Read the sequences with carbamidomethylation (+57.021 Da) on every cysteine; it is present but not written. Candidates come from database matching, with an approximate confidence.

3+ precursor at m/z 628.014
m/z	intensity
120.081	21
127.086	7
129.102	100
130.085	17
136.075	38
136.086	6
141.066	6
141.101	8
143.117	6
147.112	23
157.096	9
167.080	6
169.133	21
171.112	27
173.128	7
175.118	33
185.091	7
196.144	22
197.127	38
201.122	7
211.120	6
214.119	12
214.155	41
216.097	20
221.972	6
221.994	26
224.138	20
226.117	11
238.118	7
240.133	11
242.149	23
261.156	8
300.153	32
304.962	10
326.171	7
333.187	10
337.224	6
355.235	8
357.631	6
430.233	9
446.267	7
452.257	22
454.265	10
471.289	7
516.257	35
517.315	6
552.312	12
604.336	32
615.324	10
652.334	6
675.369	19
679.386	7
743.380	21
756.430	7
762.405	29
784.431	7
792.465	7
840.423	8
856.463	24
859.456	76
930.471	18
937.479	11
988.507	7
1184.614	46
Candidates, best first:
* QLLSQKPVEPSASAIASR (99%)
Modifications: none; Elemental formula: C81H140N24O27
Fragment ions: y1 at 175.118 | y3 at 333.187 | y4 at 446.267 | y5 at 517.315 | y6 at 604.336 | y7 at 675.369 | y8 at 762.405 | y9 at 859.456 | y9 2+ at 430.233 | y10 at 988.507 | y12 at 1184.614 | b2 at 242.149 | b3 at 355.235 | b2-H2O at 224.138 | b3-H2O at 337.224 | b5-H2O at 552.312 | a2 at 214.155 | internal PVE at 326.171 | internal KPVE at 454.265

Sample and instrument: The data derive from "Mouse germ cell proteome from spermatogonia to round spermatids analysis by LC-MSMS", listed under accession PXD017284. Species sampled: Mus musculus. Conditions of this sample: material: male germ cells; fraction: fraction 4. Cleaved with trypsin. Acquisition: HCD on Q Exactive HF.